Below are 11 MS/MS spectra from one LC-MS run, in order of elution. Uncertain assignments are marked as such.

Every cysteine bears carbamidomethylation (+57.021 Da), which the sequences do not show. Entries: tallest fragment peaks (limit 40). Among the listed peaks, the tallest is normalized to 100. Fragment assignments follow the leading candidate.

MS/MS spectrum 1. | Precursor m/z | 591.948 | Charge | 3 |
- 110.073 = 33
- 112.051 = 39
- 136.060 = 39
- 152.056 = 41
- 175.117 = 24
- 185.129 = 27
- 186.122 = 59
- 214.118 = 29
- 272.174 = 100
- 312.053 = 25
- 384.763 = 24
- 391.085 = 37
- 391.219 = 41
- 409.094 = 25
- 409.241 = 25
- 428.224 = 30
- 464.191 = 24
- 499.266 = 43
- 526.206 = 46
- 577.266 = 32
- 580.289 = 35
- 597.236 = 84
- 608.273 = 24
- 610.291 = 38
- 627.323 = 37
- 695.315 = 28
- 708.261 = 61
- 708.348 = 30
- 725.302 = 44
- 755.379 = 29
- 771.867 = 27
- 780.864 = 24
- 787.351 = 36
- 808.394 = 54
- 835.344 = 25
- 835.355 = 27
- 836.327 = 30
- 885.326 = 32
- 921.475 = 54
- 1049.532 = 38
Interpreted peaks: 110.073 Imm-H, 175.117 y_1, 186.122 a_2, 214.118 b_2, 272.174 y_2, 428.224 y_4-H3PO4, 499.266 y_5-H3PO4, 526.206 y_4, 580.289 b_10-H2O++, 597.236 y_5, 608.273 b_5, 627.323 y_6-H3PO4, 695.315 b_6, 708.261 y_6-NH3, 725.302 y_6, 755.379 y_7-H3PO4, 771.867 y_13-H2O++, 780.864 y_13++, 808.394 b_7, 835.344 y_7-H2O, 836.327 y_7-NH3, 921.475 b_8, 1049.532 b_9
Possible peptides:
1) NVEQHSLLQQASS[Phospho]PR, highly likely, 95%
2) NVEQHSLLQQAS[Phospho]SPR, less likely, 5%
Positional isomers that this scan does not fully resolve.
Calculated monoisotopic mass: 1772.8207 Da
Bonds covered: 10 of 14
Neutral mass: 1772.822 Da
Stretches of unproven order: N1-V2, E3-H5, S12-S13

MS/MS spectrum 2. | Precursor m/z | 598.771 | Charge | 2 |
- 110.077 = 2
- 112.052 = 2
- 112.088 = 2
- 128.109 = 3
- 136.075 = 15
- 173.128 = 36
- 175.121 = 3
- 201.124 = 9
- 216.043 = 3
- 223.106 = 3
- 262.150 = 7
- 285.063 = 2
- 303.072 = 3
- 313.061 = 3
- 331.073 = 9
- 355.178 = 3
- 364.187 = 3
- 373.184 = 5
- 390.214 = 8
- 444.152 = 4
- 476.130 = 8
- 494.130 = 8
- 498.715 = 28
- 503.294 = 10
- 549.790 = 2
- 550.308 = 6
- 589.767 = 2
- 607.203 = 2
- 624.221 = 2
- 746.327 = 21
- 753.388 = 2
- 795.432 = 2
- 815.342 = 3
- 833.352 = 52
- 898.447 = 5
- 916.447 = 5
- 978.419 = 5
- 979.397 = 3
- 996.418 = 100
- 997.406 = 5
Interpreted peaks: 112.088 Imm-R-NH3, 136.075 Imm-Y, 173.128 a_2, 175.121 y_1, 201.124 b_2, 216.043 Imm-Y(ph), 262.150 y_2, 364.187 b_3, 373.184 y_3-NH3, 390.214 y_3, 444.152 int SY[Phospho]I, 494.130 int YSY[Phospho], 498.715 y_7++, 503.294 y_4, 549.790 p-H3PO4++, 589.767 p-H2O++, 746.327 y_5, 815.342 y_6-H2O, 833.352 y_6, 978.419 y_7-H2O, 979.397 y_7-NH3, 996.418 y_7
Possible peptides:
1) TVYSY[Phospho]IQSR, almost certain, 99%
Calculated monoisotopic mass: 1195.5275 Da
Bonds covered: 7 of 8
Neutral mass: 1195.527 Da
Stretches of unproven order: T1-V2

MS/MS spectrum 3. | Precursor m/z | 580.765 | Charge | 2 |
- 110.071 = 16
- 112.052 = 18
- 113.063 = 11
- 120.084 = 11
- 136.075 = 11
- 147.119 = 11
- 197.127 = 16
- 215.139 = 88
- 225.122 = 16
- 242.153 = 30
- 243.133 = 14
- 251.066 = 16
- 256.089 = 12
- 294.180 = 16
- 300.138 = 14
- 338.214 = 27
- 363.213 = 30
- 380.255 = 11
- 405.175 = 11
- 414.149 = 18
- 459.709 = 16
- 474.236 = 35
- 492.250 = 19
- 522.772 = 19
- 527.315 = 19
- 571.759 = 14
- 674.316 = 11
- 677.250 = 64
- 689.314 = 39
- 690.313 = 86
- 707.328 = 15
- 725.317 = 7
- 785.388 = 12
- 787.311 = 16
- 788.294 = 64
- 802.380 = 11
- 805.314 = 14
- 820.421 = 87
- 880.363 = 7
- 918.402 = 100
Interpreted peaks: 215.139 a_2, 225.122 b_2-H2O, 243.133 b_2, 294.180 y_2, 338.214 b_3-H2O, 459.709 y_7++, 492.250 y_4-H3PO4, 571.759 p-H2O++, 677.250 y_5, 707.328 y_6-H3PO4, 787.311 y_6-H2O, 788.294 y_6-NH3, 805.314 y_6, 820.421 y_7-H3PO4, 918.402 y_7
Possible peptides:
1) EILQSES[Phospho]FK, highly likely, 90%
Calculated monoisotopic mass: 1159.5162 Da
Bonds covered: 4 of 8
Neutral mass: 1159.515 Da
Stretches of unproven order: E1-I2, S5-S7, F8-K9

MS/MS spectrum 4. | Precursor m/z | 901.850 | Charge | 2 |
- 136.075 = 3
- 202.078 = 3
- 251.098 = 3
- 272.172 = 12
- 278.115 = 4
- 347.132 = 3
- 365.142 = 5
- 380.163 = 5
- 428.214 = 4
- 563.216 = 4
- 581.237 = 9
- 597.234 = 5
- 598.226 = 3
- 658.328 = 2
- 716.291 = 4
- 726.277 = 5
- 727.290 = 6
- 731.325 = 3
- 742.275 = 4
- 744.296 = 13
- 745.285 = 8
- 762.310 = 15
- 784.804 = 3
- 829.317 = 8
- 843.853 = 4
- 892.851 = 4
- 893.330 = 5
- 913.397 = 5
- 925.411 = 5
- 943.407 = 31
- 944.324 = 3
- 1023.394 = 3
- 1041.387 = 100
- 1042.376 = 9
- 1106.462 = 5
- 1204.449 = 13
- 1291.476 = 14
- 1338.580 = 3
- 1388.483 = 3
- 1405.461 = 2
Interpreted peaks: 136.075 Imm-Y, 272.172 y_2, 278.115 int YN, 347.132 int SYN-H2O, 365.142 int SYN, 380.163 b_3-H2O, 581.237 b_5-H2O, 731.325 y_7-H3PO4, 742.275 y_6, 744.296 b_6-H2O, 745.285 b_6-NH3, 762.310 b_6, 784.804 y_13++, 829.317 y_7, 892.851 p-H2O++, 893.330 p-NH3++, 943.407 y_9-H3PO4, 944.324 y_8, 1041.387 y_9, 1106.462 y_10-H3PO4, 1204.449 y_10, 1291.476 y_11, 1388.483 y_12-NH3
Possible peptides:
1) FSYNSYPDSTDSS[Phospho]PR, more likely than not, 75%
2) FSYNSYPDSTDS[Phospho]SPR, less likely, 15%
3) FSYNSYPDST[Phospho]DSSPR, less likely, 5%
Positional isomers that this scan does not fully resolve.
Neutral mass: 1801.685 Da

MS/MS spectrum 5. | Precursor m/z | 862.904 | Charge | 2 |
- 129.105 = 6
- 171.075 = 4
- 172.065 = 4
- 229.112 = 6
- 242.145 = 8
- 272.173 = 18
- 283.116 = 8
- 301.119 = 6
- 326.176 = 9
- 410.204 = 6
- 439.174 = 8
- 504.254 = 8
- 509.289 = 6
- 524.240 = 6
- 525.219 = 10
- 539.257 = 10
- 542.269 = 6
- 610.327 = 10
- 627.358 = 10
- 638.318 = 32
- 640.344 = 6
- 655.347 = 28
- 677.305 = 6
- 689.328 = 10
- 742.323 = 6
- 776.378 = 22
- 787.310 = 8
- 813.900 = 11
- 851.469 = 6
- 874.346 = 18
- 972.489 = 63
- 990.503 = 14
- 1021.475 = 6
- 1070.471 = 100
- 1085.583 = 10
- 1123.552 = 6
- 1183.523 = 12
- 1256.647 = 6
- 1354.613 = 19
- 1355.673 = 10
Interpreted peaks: 242.145 b_3, 272.173 y_2, 410.204 b_5-H2O, 439.174 y_3, 504.254 y_4-H3PO4, 524.240 b_6-H2O, 638.318 b_7-NH3, 655.347 b_7, 689.328 y_6-H3PO4, 742.323 y_13++, 776.378 y_7-H3PO4, 787.310 y_6, 813.900 p-H3PO4++, 851.469 b_9, 874.346 y_7, 972.489 y_9-H3PO4, 1070.471 y_9, 1085.583 y_10-H3PO4, 1123.552 b_12, 1256.647 y_12-H3PO4, 1354.613 y_12, 1355.673 b_14-H3PO4
Possible peptides:
1) AAVEGNLPVSGQYS[Phospho]PR, almost certain, 99%
Calculated monoisotopic mass: 1723.7931 Da
Bonds covered: 8 of 15
Neutral mass: 1723.793 Da
Stretches of unproven order: A1-V3, G5-L7, P8-V9, G11-Q12, P15-R16

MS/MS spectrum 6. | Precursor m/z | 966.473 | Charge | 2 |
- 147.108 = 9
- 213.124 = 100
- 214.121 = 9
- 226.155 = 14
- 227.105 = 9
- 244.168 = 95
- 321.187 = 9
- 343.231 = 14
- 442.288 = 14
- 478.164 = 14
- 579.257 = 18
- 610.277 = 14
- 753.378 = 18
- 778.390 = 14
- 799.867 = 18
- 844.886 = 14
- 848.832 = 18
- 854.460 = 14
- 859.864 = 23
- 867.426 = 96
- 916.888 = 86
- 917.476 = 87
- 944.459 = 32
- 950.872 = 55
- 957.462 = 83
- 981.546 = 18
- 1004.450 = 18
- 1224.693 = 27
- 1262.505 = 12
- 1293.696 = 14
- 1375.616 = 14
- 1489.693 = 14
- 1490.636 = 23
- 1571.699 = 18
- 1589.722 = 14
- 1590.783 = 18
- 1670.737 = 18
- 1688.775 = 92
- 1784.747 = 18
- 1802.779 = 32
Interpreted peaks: 214.121 int VN, 226.155 y_2-H2O, 227.105 int PE, 244.168 y_2, 343.231 y_3, 610.277 b_6-H3PO4, 753.378 y_13++, 844.886 b_15++, 867.426 y_15++, 917.476 p-H3PO4++, 957.462 p-H2O++, 1004.450 b_9, 1224.693 y_11, 1262.505 b_11, 1293.696 y_12-H3PO4, 1375.616 b_12, 1490.636 b_13, 1571.699 b_14-H2O, 1589.722 b_14, 1590.783 b_15-H3PO4, 1670.737 b_15-H2O, 1688.775 b_15
Possible peptides:
1) TPEVNS[Phospho]PAKEEIDVVPK, more likely than not, 80%
2) T[Phospho]PEVNSPAKEEIDVVPK, less likely, 15%
Positional isomers that this scan does not fully resolve.
Neutral mass: 1930.931 Da

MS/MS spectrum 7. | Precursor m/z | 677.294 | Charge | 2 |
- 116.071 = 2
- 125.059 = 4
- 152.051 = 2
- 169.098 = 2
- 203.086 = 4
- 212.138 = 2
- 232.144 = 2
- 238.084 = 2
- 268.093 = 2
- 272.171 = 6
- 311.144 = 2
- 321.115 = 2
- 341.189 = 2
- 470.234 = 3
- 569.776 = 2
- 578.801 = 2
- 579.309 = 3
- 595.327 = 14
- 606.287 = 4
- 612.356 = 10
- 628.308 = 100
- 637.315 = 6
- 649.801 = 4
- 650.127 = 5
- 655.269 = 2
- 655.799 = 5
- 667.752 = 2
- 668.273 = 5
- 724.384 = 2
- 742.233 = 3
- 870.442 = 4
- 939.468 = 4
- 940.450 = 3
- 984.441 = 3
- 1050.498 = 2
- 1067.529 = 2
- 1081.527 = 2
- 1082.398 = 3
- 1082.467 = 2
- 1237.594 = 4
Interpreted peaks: 272.171 y_2, 470.234 y_8-H3PO4++, 595.327 y_5-NH3, 612.356 y_5, 628.308 p-H3PO4++, 742.233 b_6, 870.442 y_7, 939.468 y_8-H3PO4, 984.441 b_9-H3PO4, 1067.529 y_9-H3PO4
Possible peptides:
1) TSQS[Phospho]EEPSRPR, more likely than not, 80%
2) TS[Phospho]QSEEPSRPR, less likely, 10%
3) T[Phospho]SQSEEPSRPR, less likely, 10%
Positional isomers that this scan does not fully resolve.
Neutral mass: 1352.573 Da

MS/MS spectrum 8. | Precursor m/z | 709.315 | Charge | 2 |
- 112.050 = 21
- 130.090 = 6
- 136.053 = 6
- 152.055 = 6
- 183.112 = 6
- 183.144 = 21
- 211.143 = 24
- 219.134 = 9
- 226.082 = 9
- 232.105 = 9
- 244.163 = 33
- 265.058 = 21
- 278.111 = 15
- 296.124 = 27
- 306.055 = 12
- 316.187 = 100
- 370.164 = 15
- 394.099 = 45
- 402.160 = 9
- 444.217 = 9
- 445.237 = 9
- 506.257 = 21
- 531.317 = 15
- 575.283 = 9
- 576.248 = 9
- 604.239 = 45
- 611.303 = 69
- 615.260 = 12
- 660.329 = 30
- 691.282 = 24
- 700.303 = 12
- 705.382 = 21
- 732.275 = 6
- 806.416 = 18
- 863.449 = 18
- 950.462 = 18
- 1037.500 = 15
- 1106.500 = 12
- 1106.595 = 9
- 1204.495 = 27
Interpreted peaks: 244.163 y_2, 370.164 b_4-H3PO4, 531.317 y_5, 615.260 b_7-H3PO4, 660.329 p-H3PO4++, 700.303 p-H2O++, 705.382 y_7, 806.416 y_8, 863.449 y_9, 950.462 y_10, 1037.500 y_11, 1106.500 y_12-H3PO4, 1204.495 y_12
Possible peptides:
1) VNS[Phospho]SSGTSSSSIPK, highly likely, 95%
Calculated monoisotopic mass: 1416.6134 Da
Bonds covered: 8 of 13
Neutral mass: 1416.615 Da
Stretches of unproven order: V1-N2, S10-I12, P13-K14

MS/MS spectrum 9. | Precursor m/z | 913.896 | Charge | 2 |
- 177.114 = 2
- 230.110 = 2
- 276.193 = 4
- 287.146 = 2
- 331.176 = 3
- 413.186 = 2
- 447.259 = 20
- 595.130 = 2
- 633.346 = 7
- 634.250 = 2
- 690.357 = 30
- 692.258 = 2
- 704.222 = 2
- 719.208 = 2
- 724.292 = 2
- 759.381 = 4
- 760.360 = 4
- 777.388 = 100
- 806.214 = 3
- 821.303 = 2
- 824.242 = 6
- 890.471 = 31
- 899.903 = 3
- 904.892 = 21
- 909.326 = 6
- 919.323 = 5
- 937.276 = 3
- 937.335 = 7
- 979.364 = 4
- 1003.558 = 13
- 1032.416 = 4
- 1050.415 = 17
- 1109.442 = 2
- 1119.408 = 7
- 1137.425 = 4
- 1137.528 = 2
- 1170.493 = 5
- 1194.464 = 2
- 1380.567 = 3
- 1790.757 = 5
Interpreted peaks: 633.346 y_5, 690.357 y_6, 759.381 y_7-H3PO4, 904.892 p-H2O++, 1109.442 a_8, 1119.408 b_8-H2O, 1137.425 b_8, 1194.464 b_9
Possible peptides:
1) FTWEYSRS[Phospho]GHYSVK, less likely, 15%
2) FTWEYS[Phospho]RSGHYSVK, less likely, 10%
3) FTWEY[Phospho]SRSGHYSVK, less likely, 10%
4) FT[Phospho]WEYSRSGHYSVK, less likely, 5%
Positional isomers that this scan does not fully resolve.
Neutral mass: 1825.777 Da

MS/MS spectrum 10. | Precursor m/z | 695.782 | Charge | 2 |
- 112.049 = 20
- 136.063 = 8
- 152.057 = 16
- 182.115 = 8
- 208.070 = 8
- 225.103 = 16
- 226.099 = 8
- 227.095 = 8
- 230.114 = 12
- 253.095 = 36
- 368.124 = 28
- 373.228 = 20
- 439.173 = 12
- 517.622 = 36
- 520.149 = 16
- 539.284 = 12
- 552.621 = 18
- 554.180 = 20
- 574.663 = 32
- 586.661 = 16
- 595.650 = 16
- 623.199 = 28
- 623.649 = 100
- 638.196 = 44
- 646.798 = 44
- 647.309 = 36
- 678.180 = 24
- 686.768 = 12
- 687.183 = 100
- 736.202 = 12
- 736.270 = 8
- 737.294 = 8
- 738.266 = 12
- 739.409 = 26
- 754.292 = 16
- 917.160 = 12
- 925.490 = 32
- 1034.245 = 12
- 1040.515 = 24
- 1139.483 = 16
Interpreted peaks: 253.095 b_2, 368.124 b_3, 539.284 y_5-H3PO4, 554.180 b_5, 623.199 b_6-H2O, 646.798 p-H3PO4++, 686.768 p-H2O++, 739.409 y_7-H3PO4, 754.292 b_7, 925.490 y_9-H3PO4, 1040.515 y_10-H3PO4
Possible peptides:
1) DHDADSLPS[Phospho]PTR, more likely than not, 70%
2) DHDADSLPSPT[Phospho]R, less likely, 10%
3) DHDADS[Phospho]LPSPTR, less likely, 5%
Positional isomers that this scan does not fully resolve.
Neutral mass: 1389.549 Da

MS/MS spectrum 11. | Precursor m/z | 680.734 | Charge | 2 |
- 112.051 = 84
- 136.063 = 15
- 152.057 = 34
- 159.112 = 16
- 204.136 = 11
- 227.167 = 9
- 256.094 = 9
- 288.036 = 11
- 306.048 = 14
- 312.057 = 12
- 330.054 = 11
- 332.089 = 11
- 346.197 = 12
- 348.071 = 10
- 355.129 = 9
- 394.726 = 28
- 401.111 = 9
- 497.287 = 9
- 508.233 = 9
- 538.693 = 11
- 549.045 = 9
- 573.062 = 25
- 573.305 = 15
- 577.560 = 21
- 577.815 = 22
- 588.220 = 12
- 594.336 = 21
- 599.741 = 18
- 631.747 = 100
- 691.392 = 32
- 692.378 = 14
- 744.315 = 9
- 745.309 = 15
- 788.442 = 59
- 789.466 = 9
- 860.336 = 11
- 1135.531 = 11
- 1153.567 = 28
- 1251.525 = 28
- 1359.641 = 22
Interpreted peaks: 159.112 a_2, 204.136 y_2, 538.693 y_9-H3PO4++, 588.220 y_10-H3PO4++, 631.747 p-H3PO4++, 745.309 y_6, 860.336 y_7
Possible peptides:
1) SVS[Phospho]M[Oxidation]DSCFM[Oxidation]GK, more likely than not, 80%
2) S[Phospho]VSM[Oxidation]DSCFM[Oxidation]GK, less likely, 15%
Positional isomers that this scan does not fully resolve.
Neutral mass: 1359.453 Da

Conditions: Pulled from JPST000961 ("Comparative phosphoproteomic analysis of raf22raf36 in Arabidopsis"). Taxon: Arabidopsis thaliana. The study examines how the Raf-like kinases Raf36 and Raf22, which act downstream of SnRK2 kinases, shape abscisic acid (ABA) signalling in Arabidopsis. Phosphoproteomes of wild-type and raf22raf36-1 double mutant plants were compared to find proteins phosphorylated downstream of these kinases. The peptides result from digestion with trypsin. Instrument = TripleTOF 5600.